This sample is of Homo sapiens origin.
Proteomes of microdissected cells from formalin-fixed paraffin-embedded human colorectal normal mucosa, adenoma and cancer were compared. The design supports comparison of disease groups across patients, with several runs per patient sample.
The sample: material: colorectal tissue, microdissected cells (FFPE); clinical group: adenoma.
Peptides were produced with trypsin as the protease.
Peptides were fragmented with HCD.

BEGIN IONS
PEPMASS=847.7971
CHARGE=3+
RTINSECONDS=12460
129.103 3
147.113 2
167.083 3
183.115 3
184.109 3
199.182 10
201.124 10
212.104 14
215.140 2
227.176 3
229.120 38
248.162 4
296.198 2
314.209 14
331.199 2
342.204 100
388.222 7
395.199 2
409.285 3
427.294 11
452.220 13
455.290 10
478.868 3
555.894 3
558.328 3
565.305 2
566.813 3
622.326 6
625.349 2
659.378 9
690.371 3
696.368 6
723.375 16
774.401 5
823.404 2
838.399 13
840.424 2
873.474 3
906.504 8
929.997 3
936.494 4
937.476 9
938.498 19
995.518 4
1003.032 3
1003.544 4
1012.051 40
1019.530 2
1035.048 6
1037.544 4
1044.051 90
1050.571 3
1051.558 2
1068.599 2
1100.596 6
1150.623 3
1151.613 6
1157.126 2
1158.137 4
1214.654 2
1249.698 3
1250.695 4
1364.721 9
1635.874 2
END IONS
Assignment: IDIIPNPQERTLTLVDTGIGM[+15.9949]TK (0.99)
Mods: oxidation on M21; Chemical formula: C110H189N29O37S; Theoretical neutral mass: 2540.3520 Da; Intensity explained: 87%; Protein: Heat shock protein HSP 90-beta (HSP90AB1, P08238); Position in protein: 73-95
Annotated peaks: 147.11 -> y1+ +K, 248.16 -> y2+ +T, 395.20 -> y3+ +M[+15.9949], 452.22 -> y4+ +G, 565.31 -> y5+ +I, 622.33 -> y6+ +G, 723.38 -> y7+ +T, 838.40 -> y8+ +D, 937.48 -> y9+ +V, 1050.57 -> y10+ +L, 1151.61 -> y11+ +T, 938.50 -> y17++, 995.52 -> y18++ +N, 1044.05 -> y19++ +P, 1100.60 -> y20++ +I, 1157.13 -> y21++ +I, 1214.65 -> y22++ +D, 229.12 -> b2+ +ID, 342.20 -> b3+ +I, 455.29 -> b4+ +I, 129.10 -> y1-H2O+, 331.20 -> y3-CH4SO+, 388.22 -> y4-CH4SO+, 558.33 -> y6-CH4SO+, 659.38 -> y7-CH4SO+, 774.40 -> y8-CH4SO+, 906.50 -> y17-CH4SO++, 930.00 -> y17-NH3++, 1012.05 -> y19-CH4SO++, 1035.05 -> y19-H2O++, 1068.60 -> y20-CH4SO++, 873.47 -> b8-H2O+, 201.12 -> a2+, 314.21 -> a3+, 427.29 -> a4+, 184.11 -> internal PN-CO, 199.18 -> internal II-CO, 212.10 -> internal PN, 215.14 -> internal TL, 227.18 -> internal II